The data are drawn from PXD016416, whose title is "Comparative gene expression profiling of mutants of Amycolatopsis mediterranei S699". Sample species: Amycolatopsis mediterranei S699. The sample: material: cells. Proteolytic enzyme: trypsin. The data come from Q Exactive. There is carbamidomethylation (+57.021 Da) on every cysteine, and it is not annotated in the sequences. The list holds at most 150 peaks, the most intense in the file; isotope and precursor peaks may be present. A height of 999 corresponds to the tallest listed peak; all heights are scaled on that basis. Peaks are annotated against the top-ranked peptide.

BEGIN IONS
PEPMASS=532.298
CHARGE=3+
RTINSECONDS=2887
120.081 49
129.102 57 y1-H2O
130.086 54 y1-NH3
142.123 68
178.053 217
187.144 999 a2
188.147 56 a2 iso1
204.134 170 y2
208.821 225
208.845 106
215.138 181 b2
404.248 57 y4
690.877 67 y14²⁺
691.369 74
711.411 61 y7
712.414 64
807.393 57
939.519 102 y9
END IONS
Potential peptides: {"TIAAEGLLDHVASLGK": "90%"}
Modifications: none; Formula: C70H119N19O23; Share of listed intensity explained: 68%; Cleavages seen: 5 of 15; From protein: Acetylornithine aminotransferase (argD, A0A9R0UBF9); Protein's organism: Amycolatopsis mediterranei; Observed mass: 1593.872 Da